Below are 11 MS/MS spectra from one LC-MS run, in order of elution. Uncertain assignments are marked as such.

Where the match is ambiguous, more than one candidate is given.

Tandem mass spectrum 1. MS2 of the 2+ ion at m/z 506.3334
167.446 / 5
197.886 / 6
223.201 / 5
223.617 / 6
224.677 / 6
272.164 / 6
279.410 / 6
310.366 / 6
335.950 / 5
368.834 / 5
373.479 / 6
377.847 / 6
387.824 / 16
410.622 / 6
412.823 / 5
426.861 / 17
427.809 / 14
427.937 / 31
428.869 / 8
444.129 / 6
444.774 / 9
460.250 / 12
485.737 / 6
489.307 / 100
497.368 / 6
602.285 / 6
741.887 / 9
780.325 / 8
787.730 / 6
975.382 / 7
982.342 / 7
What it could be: no confident match

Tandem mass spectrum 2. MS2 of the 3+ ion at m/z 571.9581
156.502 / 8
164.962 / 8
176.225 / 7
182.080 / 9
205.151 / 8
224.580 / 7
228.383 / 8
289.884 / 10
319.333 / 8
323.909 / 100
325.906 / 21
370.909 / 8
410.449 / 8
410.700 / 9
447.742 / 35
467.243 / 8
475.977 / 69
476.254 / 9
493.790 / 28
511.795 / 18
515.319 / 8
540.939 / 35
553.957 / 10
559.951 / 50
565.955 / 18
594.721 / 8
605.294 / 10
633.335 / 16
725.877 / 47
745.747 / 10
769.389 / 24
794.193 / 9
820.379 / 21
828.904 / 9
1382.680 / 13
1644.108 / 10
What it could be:
1) QERPGAAAIGSARGQSTG (90%)
Fragment assignments: 410.70: y9(2+) | 447.74: b9(2+) | 467.24: y10(2+) | 476.25: b10(2+) | 565.96: precursor-18(3+) | 605.29: y6 | 633.34: b13(2+) | 725.88: b15(2+) | 769.39: b16(2+) | 820.38: y9

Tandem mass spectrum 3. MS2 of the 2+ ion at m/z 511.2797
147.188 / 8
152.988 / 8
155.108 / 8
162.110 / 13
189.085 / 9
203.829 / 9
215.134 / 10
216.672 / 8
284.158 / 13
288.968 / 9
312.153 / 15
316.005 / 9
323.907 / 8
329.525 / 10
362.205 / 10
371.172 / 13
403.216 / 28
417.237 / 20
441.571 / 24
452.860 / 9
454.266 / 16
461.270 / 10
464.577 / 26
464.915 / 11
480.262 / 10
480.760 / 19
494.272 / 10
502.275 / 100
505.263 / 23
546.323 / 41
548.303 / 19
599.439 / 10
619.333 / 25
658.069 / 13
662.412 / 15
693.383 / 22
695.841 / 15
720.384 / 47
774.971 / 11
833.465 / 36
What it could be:
1) TSLTASVTNK (99%)
Fragment assignments: 189.09: b2 | 284.16: b3-18 | 362.21: y3 | 403.22: b4 | 417.24: y8(2+) | 461.27: y4 | 502.28: precursor-18(2+) | 548.30: y5 | 619.33: y6 | 720.38: y7 | 833.47: y8

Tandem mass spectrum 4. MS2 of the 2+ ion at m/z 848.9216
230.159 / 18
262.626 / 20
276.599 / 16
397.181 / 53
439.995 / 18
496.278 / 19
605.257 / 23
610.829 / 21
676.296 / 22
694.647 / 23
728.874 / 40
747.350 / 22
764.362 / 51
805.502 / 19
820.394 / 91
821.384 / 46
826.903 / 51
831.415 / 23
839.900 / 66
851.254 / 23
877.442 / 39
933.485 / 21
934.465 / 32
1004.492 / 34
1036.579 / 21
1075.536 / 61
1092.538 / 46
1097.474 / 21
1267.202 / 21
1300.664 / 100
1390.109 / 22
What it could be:
1) [Gln->pyro-Glu]-QERPGAAAIGSARGQSTG (90%)
Fragment assignments: 397.18: b3 | 605.26: b6-17 | 676.30: b7-17 | 728.87: y16(2+) | 747.35: b8-17 | 764.36: b8 | 820.39: y9 | 839.90: precursor-18(2+) | 877.44: b9 | 933.49: y10 | 934.47: b10 | 1004.49: y11 | 1075.54: y12 | 1092.54: b12 | 1300.66: y15

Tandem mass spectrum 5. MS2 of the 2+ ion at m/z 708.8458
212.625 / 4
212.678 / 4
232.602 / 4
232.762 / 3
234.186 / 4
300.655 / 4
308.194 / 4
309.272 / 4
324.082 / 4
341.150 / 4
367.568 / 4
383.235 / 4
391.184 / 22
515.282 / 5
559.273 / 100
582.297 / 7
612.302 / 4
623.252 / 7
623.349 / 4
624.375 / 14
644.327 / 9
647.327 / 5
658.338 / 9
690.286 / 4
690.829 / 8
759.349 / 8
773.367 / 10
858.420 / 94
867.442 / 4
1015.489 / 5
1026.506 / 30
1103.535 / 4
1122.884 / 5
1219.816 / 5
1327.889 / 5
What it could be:
1) SADKIEDVPAPSTS (90%)
Fragment assignments: 391.18: y4 | 515.28: b5 | 559.27: y6 | 644.33: b6 | 647.33: b13-18(2+) | 658.34: y7 | 759.35: b7 | 773.37: y8 | 858.42: b8 | 1015.49: y10 | 1026.51: b10

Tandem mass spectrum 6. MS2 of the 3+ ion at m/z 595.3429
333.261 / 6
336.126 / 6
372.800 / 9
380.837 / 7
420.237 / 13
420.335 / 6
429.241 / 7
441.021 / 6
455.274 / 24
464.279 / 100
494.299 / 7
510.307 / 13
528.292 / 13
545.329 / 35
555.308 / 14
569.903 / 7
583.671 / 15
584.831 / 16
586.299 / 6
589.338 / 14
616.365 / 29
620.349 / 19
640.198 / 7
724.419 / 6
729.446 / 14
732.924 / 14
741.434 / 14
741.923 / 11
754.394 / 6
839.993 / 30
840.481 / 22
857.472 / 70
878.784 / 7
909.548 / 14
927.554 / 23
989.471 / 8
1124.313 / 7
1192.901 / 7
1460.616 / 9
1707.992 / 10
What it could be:
1) SSKPKETVPTLAPKTLS (90%)
Fragment assignments: 420.24: b8-18(2+) | 429.24: b8(2+) | 455.27: y9-18(2+) | 464.28: y9(2+) | 510.31: b5-18 | 528.29: b10(2+) | 545.33: y5 | 584.83: b11(2+) | 589.34: precursor-18(3+) | 616.37: y6 | 620.35: b12(2+) | 724.42: b14-17(2+) | 729.45: y7 | 732.92: b14(2+) | 741.43: y14(2+) | 839.99: b16(2+) | 840.48: y16-17(2+) | 857.47: b8 | 909.55: y9-18 | 927.55: y9

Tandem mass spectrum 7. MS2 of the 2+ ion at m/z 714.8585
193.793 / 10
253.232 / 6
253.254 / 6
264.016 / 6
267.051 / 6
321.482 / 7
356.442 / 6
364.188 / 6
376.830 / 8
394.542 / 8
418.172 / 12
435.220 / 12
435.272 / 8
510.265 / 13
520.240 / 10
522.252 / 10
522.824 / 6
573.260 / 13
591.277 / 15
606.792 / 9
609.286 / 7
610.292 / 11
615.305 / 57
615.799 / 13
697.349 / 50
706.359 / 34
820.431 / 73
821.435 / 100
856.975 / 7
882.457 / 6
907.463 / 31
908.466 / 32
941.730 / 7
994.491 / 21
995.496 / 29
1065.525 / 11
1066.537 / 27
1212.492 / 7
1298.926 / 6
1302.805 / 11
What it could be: unknown

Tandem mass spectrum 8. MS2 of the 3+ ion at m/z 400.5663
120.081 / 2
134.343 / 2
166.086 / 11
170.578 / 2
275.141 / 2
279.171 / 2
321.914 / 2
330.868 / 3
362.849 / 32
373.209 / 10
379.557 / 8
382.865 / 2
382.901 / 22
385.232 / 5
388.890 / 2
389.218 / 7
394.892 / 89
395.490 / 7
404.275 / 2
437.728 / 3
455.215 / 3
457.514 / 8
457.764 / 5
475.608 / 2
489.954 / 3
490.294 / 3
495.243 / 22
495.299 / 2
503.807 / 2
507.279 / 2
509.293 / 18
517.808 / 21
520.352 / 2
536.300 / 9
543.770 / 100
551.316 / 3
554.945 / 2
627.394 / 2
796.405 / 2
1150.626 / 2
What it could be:
1) KM[Oxidation]LKFISGIF (90%)
Fragment assignments: 120.08: immonium F | 166.09: y1 | 279.17: y2 | 389.22: b3 | 394.89: precursor-17(3+) | 509.29: b9-17(2+) | 517.81: b9(2+) | 536.30: y5

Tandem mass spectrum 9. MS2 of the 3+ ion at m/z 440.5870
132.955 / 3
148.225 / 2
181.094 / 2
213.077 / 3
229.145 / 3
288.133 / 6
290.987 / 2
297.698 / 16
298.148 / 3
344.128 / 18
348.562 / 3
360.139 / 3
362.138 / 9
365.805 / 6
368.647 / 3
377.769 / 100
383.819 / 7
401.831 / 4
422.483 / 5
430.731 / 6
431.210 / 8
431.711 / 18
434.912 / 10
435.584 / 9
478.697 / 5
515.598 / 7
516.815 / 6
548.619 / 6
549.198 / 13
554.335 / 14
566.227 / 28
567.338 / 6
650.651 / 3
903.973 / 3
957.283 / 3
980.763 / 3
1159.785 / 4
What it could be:
1) WTYDPKIRLK (90%)
Fragment assignments: 288.13: b2 | 377.77: y6(2+) | 434.91: precursor-17(3+) | 516.82: y8(2+) | 566.23: b4 | 567.34: y9(2+)

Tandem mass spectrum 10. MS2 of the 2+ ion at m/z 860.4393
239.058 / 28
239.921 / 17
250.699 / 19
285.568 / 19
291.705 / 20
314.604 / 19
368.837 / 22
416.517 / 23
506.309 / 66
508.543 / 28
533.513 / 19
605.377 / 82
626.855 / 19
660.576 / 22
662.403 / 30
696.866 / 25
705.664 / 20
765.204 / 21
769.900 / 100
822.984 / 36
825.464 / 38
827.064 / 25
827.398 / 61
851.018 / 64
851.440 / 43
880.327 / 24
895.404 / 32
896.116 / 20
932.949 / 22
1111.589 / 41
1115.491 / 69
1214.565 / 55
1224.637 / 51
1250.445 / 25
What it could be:
1) HGVLVVGYGDLNGKEY (90%)
Fragment assignments: 506.31: b5 | 605.38: b6 | 662.40: b7 | 696.87: b14-17(2+) | 769.90: b15(2+) | 825.46: b8 | 851.44: precursor-18(2+) | 895.40: y8 | 1115.49: y10 | 1214.57: y11 | 1224.64: b12

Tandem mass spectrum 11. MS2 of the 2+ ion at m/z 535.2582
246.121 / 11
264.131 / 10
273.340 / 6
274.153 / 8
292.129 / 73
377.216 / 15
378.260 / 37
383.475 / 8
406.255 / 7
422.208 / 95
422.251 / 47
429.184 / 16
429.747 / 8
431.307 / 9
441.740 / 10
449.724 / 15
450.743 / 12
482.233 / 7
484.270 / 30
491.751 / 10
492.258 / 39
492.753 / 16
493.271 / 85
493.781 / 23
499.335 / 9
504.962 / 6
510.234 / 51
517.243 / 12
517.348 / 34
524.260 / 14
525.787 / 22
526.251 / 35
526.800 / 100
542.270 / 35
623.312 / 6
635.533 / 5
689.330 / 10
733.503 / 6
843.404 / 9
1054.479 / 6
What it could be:
1) EPPGFLHSW (95%)
Fragment assignments: 292.13: y2 | 422.21: y7(2+) | 429.18: y3 | 510.23: b5-18 | 524.26: y4-18 | 526.25: precursor-18(2+) | 542.27: y4 | 623.31: b6-18 | 689.33: y5 | 843.40: y7

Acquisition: Sample from Homo sapiens. Recorded for this sample: material: peripheral blood mononuclear cells; clinical group: acute myeloid leukemia; extract: HLA-bound peptides (immunoprecipitation). The peptides went into the measurement without being digested by a protease. Precursor fragmentation: CID.